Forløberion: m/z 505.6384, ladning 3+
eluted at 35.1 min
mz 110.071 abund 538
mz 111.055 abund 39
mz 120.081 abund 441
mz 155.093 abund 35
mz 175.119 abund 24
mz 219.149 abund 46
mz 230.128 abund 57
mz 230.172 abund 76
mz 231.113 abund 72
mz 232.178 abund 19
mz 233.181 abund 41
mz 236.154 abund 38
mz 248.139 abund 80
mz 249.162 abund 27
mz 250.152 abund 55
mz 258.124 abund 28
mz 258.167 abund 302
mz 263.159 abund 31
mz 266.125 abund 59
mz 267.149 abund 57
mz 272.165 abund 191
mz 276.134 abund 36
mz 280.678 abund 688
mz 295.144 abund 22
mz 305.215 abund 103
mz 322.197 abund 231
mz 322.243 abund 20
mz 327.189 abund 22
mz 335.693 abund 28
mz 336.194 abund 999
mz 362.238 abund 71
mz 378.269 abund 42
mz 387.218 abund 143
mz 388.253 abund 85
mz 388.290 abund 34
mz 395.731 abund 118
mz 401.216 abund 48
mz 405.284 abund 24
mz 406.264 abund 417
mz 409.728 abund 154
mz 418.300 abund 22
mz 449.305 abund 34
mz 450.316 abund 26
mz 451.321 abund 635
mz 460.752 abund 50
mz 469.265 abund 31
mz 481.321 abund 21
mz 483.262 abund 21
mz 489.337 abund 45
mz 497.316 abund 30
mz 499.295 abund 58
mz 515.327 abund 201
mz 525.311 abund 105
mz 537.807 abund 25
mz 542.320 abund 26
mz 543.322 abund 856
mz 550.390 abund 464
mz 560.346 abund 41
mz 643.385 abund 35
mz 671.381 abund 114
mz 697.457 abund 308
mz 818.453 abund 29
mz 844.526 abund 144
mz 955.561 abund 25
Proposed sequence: [+304.2071]-THQFFVK[+304.2071]
P(correct): 99%
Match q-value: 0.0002 | Precursor neutral mass: 1513.893 Da
Peak labels:
ion	m/z
y1	451.321
y2	550.390
y3	697.457
y4	844.526
b1	406.264
b2	543.322
b2²⁺	272.165
b3	671.381
b3²⁺	336.194
b4	818.453
b4²⁺	409.728
b5²⁺	483.262
y5-NH3	955.561
b2-H2O	525.311
b2-H2O²⁺	263.159
b3-H2O²⁺	327.189
b4-NH3²⁺	401.216
a1	378.269
a2	515.327
a3	643.385
internal QF-CO	248.139
internal HQ	266.125
internal FF-CO	267.149
internal QF	276.134
internal FF	295.144
H immonium	110.071
F immonium	120.081
cleaved tag	305.215

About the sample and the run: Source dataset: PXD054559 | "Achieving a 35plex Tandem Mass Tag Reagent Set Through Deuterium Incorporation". Taxonomy: Homo sapiens. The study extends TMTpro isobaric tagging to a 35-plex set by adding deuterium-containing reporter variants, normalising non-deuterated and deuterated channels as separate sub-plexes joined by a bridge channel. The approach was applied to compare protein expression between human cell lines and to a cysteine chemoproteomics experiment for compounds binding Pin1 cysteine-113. The sample: material: cells. The digestion used trypsin. Fragmentation used: HCD.